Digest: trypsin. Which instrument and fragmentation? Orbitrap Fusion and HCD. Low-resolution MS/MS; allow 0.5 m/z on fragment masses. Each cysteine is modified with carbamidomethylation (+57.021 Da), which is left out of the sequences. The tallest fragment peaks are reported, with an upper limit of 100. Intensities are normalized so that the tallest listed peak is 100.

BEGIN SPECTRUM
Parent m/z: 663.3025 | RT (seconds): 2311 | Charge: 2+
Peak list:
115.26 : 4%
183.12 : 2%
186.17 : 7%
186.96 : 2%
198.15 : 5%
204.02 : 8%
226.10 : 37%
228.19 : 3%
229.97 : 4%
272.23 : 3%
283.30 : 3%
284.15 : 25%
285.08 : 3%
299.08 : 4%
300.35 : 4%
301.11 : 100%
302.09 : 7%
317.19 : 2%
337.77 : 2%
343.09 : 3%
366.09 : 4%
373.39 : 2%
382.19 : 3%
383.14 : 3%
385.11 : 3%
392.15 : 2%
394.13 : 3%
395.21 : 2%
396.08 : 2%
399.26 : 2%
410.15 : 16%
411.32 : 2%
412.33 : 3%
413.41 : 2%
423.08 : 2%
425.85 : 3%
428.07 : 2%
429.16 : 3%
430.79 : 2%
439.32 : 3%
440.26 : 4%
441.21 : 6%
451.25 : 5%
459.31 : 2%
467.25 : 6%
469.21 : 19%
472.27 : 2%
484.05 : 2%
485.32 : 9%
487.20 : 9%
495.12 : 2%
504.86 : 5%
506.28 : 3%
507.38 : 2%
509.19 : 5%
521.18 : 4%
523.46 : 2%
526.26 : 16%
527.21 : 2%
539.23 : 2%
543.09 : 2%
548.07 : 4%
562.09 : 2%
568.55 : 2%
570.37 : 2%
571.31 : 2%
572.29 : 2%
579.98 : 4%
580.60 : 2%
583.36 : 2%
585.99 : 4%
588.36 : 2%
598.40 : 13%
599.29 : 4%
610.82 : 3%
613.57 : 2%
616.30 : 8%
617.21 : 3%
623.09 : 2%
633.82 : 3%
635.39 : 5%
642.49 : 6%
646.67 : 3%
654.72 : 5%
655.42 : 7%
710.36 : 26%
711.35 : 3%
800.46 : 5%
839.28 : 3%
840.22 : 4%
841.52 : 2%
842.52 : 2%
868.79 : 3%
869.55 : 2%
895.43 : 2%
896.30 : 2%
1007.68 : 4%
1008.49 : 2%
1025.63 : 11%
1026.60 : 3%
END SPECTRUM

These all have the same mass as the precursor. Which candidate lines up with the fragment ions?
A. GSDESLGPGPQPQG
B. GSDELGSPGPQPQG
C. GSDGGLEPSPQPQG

Option: C; peptide: GSDGGLEPSPQPQG.

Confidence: near certain, 99%
Interpreted peaks:
301.11,y(3)
710.36,y(7)
284.15,y(3)-NH3
469.21,b(6)-H2O
526.26,y(5)
1025.63,b(11)
487.20,b(6)
204.02,y(2)
616.30,b(7)
509.19,y(5)-NH3
800.46,b(9)
299.08,b(4)-H2O
429.16,y(4)
711.35,y(7) isotope
617.21,b(7) isotope
1026.60,b(11) isotope
527.21,y(5) isotope
317.19,b(4)